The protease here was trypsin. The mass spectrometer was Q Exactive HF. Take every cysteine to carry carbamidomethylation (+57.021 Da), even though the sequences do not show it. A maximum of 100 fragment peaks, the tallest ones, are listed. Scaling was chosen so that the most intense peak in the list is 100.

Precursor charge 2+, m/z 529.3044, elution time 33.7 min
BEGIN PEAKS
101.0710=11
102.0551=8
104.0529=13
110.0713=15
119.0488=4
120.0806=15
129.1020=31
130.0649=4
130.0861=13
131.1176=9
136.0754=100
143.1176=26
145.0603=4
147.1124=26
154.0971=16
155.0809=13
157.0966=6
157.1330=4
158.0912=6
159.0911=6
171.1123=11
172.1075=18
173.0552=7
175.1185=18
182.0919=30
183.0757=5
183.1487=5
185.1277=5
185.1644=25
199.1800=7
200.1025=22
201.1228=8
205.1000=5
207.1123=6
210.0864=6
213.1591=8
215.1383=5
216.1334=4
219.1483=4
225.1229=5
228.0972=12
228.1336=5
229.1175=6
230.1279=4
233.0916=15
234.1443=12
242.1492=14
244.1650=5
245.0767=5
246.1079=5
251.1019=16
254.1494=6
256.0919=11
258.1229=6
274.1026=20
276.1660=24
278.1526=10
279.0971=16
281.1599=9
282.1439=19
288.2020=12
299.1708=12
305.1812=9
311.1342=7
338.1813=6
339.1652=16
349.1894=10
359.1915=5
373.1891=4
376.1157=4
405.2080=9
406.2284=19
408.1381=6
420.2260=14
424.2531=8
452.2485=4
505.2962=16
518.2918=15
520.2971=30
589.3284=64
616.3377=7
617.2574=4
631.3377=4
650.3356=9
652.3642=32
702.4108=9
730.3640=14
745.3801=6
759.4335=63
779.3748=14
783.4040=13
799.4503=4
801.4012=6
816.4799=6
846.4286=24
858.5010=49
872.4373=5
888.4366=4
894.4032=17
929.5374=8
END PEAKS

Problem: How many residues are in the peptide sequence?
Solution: 10 residues long.

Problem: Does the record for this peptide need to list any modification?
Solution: None.

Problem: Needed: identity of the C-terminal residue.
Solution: Arginine, i.e. R.

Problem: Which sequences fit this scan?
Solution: {"QAVGIAIETR": "99%"}

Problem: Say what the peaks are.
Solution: 175.12 is y1 | 276.17 is y2 | 405.21 is y3 | 518.29 is y4 | 589.33 is y5 | 702.41 is y6 | 759.43 is y7 | 858.50 is y8 | 929.54 is y9 | 200.10 is b2 | 299.17 is b3 | 158.09 is y1-NH3 | 182.09 is b2-H2O | 183.08 is b2-NH3 | 281.16 is b3-H2O | 282.14 is b3-NH3 | 338.18 is b4-H2O | 339.17 is b4-NH3 | 452.25 is b5-NH3 | 101.07 is a1 | 172.11 is a2 | 520.30 is prec-H2O^2 | 228.13 is int. AVG | 242.15 is int. GIA | 102.06 is imm(E)
Further peaks fit a co-eluting peptide: YDEMVAAMK (2+), giving 147.11 is y1 | 278.15 is y2 | 279.10 is b2 | 349.19 is y3 | 408.14 is b3 | 420.23 is y4 | 650.34 is y6 | 779.37 is y7 | 894.40 is y8